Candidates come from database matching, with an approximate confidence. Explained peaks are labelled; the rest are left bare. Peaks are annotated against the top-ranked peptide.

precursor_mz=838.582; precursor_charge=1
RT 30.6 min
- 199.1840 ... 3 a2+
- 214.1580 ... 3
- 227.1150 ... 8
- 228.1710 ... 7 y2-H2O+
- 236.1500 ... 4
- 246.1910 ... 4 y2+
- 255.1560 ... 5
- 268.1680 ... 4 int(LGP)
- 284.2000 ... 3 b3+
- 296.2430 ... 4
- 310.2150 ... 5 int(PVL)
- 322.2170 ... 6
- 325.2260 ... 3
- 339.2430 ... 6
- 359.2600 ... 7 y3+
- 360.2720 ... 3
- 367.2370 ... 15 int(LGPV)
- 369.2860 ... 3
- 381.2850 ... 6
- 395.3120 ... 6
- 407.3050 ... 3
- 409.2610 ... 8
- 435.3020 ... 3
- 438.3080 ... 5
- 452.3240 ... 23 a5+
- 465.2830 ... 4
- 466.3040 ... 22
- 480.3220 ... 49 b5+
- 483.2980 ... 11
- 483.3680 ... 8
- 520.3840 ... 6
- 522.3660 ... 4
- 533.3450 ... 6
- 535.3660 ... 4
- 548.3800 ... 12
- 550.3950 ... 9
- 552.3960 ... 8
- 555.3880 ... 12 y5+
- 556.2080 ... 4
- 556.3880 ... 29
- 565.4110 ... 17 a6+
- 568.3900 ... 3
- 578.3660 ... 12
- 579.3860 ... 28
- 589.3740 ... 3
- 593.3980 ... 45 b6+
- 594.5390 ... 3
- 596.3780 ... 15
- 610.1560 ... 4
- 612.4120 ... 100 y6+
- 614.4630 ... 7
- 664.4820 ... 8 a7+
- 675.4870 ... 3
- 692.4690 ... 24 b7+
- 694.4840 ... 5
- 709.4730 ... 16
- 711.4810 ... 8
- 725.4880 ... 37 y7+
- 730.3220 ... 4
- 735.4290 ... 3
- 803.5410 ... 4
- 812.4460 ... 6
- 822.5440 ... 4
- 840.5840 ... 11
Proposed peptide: LLGPVLVK
P(correct): 0.99
Next best: nothing close
Elemental formula: C41H75N9O9
Matched intensity: 52%
Backbone bonds with an ion: 6 of 7
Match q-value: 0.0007
Protein's organism: Homo sapiens
Measured neutral mass: 837.575 Da

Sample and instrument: Taxonomy: Homo sapiens. The study asks how interferon-alpha changes the HLA class I peptide repertoire presented by pancreatic beta cells, relevant to type 1 diabetes. This dataset holds the validation arm: HLA-I-bound peptides eluted from untreated primary human islet preparations from two non-diabetic donors, each injected twice. Sample conditions: material: pancreatic islets; clinical group: non-diabetic donor; treatment: none (untreated); extract: HLA class I-bound peptides (W6/32 immunoprecipitation). Measurement was carried out with no protease digestion. Analysis was carried out on timsTOF SCP.